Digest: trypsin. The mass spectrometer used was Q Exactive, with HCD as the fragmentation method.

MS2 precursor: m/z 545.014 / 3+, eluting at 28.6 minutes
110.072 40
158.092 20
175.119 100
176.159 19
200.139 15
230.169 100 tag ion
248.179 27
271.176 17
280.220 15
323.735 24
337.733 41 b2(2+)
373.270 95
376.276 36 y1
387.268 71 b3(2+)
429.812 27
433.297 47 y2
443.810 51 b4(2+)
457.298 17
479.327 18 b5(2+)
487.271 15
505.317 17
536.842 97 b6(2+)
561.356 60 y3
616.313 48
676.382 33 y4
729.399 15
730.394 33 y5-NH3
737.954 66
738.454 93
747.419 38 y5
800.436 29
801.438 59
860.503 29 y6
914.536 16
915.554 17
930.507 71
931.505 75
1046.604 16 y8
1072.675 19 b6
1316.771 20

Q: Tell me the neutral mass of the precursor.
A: Result 1632.020 Da; calc: (m/z − 1.00728) × 3.

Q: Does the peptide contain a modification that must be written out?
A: The answer is yes: a TMT 6/10/11-plex tag on the N-terminus, a TMT 6/10/11-plex tag on K1 and a TMT 6/10/11-plex tag on K9.

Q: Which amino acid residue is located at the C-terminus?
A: Lysine [K].

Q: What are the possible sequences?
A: [TMT6plex]-K[TMT6plex]SVLADQGK[TMT6plex]
Assignment confidence: 99%

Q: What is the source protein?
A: Bcl-2-associated transcription factor 1 (BCLAF1, Q9NYF8), residues 413 to 421.